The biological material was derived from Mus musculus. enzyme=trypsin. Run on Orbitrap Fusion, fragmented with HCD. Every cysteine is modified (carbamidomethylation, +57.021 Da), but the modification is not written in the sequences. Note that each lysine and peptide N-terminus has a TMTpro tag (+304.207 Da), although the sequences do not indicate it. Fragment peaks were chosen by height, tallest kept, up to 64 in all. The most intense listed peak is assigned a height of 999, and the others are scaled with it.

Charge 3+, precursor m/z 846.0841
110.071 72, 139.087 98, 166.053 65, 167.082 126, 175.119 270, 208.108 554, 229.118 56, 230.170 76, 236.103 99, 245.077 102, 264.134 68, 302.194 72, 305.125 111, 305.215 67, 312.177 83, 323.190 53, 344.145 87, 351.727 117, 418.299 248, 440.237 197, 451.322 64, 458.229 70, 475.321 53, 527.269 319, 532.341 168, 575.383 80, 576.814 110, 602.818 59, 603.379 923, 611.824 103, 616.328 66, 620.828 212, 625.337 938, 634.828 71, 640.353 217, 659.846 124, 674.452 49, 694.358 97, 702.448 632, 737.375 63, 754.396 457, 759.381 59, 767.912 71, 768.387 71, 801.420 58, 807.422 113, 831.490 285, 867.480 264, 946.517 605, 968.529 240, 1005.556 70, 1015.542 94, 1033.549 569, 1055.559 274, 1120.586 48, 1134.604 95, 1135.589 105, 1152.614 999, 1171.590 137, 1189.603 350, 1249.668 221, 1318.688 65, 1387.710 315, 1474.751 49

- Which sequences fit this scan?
  LGGAVEDSSS(+79.97)PPSTLNLSGAHR, 99%

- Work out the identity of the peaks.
  175.119  y1
312.177  y2
440.237  y4
527.269  y5
264.134  y5²⁺
640.353  y6
754.396  y7
867.480  y8
968.529  y9
1055.559  y10
1152.614  y11
576.814  y11²⁺
1249.668  y12
625.337  y12²⁺
418.299  b1
475.321  b2
532.341  b3
603.379  b4
702.448  b5
831.490  b6
946.517  b7
1033.549  b8
1120.586  b9
737.375  y7-NH3
1134.604  y11-H2O
1135.589  y11-NH3
616.328  y12-H2O²⁺
1318.688  y13-H3PO4
659.846  y13-H3PO4²⁺
1015.542  b8-H2O
1189.603  b10-H3PO4
575.383  a4
674.452  a5
1005.556  a8
229.118  VE internal
245.077  ED internal
344.145  VED internal
110.071  imm H
305.215  cleaved tag